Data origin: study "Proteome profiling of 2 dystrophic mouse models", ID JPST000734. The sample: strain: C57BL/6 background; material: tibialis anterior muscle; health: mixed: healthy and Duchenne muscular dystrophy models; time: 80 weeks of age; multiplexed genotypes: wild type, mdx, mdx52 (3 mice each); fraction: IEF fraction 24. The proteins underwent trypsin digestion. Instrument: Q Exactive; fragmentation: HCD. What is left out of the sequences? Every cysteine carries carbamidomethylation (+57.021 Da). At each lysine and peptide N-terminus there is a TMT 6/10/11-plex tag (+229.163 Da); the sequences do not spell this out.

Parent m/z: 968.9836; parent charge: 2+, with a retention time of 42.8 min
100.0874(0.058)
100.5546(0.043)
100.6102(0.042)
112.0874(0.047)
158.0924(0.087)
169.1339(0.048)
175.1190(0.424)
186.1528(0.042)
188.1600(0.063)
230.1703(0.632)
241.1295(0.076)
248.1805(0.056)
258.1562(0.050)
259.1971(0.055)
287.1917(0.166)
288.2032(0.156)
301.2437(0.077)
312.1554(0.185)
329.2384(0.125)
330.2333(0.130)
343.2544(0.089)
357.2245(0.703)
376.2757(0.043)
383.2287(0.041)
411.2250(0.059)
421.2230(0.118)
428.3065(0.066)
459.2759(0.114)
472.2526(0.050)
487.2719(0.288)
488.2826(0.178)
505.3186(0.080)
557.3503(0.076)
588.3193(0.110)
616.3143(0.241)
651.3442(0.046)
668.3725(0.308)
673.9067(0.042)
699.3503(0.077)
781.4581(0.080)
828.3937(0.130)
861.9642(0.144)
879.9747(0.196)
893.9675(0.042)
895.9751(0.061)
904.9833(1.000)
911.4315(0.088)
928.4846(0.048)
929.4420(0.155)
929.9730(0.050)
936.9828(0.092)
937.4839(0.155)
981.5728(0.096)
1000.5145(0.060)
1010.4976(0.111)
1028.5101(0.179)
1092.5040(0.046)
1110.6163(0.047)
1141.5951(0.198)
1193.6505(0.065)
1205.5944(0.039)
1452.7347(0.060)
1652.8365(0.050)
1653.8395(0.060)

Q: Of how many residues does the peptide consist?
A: 15 residues in total.

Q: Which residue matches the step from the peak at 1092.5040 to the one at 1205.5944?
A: Delta = 113.0904; match: leucine or isoleucine (L/I) (residue mass 113.0841).

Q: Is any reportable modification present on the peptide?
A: Yes, it bears oxidation on M5 and oxidation on M14.

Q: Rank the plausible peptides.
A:
#1 GAEEM(ox)ETVIPVDVM(ox)R (confidence 99%)

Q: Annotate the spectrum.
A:
112.09,imm. R-NH3
158.09,y1-NH3
175.12,y1
230.17,whole tag
258.16,y2-CH4SO
259.20,a1
287.19,b1
312.16,internal PVD
330.23,a2
357.22,y3-CH4SO
411.23,internal PVDV
421.22,y3
459.28,a3
472.25,y4-CH4SO
487.27,b3
588.32,a4
616.31,b4
668.37,y6-CH4SO
699.35,b5-CH4SO
781.46,y7-CH4SO
828.39,b6-CH4SO
929.44,b7-CH4SO
936.98,p-CH4SO++
937.48,p-CH4SO++ iso1
981.57,y9-CH4SO
1028.51,b8-CH4SO
1092.50,b8
1110.62,y10-CH4SO
1141.60,b9-CH4SO
1205.59,b9
1452.73,b12-CH4SO

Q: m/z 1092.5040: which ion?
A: The peak at m/z 1092.5040 belongs to b8, i.e. the first 8 residues (GAEEMETV), charge 1+.